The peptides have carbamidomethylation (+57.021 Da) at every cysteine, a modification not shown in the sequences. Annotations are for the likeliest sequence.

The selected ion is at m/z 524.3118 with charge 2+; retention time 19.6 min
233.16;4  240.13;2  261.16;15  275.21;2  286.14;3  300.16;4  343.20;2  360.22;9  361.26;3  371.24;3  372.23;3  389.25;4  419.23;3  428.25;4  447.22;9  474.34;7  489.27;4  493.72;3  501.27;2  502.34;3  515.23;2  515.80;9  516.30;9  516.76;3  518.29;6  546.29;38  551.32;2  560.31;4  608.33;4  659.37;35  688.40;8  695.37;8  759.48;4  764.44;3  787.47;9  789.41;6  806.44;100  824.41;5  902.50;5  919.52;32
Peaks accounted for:
- 806.44: y7
- 546.29: y5
- 659.37: y6
- 919.52: y8
- 261.16: y2
- 787.47: b7
- 447.22: int. FLGE
- 516.30: parent-NH3(2+) 13C
- 360.22: y3
- 515.80: parent-NH3(2+)
- 688.40: b6
- 474.34: a4
- 789.41: y7-NH3
- 902.50: y8-NH3
- 489.27: y4
- 389.25: b3
- 300.16: int. LGE
- 759.48: a7
- 361.26: a3
- 502.34: b4
- 371.24: b3-H2O
- 286.14: int. GEV
Interpretation: KIFLGEVNK
Probability correct: 99%
Other candidates: none in contention
Elemental formula: C49H82N12O13
Precursor error: -3.2 ppm
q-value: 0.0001
Precursor neutral mass: 1046.609 Da

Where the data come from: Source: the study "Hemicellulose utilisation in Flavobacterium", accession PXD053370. The sample is from Flavobacterium sp. F52. Recorded for this sample: strain: DSM2064 (UW101); material: whole cells; medium: minimal A medium with glucose. Proteolytic enzyme: trypsin. Instrument | Orbitrap Fusion.